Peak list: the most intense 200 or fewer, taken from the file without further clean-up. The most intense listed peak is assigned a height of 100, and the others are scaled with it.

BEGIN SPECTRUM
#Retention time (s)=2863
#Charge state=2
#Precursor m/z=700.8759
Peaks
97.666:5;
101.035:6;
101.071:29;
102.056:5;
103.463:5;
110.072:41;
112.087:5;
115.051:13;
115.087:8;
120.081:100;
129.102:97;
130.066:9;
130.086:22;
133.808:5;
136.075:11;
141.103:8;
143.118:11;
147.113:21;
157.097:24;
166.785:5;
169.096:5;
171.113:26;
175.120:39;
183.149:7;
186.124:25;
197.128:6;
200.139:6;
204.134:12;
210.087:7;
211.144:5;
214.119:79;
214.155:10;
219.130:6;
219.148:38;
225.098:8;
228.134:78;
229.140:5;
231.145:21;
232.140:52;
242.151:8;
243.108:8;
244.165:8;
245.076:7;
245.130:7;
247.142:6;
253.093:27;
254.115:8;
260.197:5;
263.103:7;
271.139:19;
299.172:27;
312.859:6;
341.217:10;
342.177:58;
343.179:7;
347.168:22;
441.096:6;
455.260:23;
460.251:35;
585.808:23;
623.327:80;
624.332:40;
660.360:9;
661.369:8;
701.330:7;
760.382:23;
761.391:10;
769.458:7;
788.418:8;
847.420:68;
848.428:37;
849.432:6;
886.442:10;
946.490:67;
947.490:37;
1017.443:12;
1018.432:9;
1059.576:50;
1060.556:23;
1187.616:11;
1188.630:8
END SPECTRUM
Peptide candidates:
1. (carb)-AVQIVSHPFFGR [secure, 99%]
Chemical formula: C65H97N19O16; Mass error: +0.8 ppm; Explained intensity: 61%; Bonds covered: 9 of 11; Protein: ER degradation-enhancing alpha-mannosidase-like protein 3 (EDEM3, Q9BZQ6); Protein's organism: Homo sapiens; Precursor neutral mass: 1399.737 Da; Residues whose order the peaks leave open: P8-F10
Matched peaks: y1 at 175.120; y2 at 232.140; y5 at 623.327; y6 at 760.382; y7 at 847.420; y8 at 946.490; y9 at 1059.576; y10 at 1187.616; b1 at 115.051; b2 at 214.119; b3 at 342.177; b4 at 455.260; y10-NH3^2 at 585.808; a2 at 186.124; internal VQ-CO at 200.139; internal QI-CO at 214.155; internal SH at 225.098; internal VQ at 228.134; internal QI at 242.151; internal PF at 245.130; internal VQI at 341.217; imm. Q at 101.071; imm. H at 110.072; imm. R-NH3 at 112.087; imm. F at 120.081; internal VQ iso1 at 229.140; b3 iso1 at 343.179; y5 iso1 at 624.332; y6 iso1 at 761.391; y7 iso1 at 848.428; y7 iso2 at 849.432; y8 iso1 at 947.490

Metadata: The biological source of the sample is Homo sapiens. Conditions of this sample: material: lung tissue; clinical group: lung squamous cell carcinoma tumor; method: label-free LC-MS/MS, Q Exactive, basic reversed-phase fractionation; fraction: bRPLC fraction 02. Proteolysis: trypsin. Fragmentation used: HCD.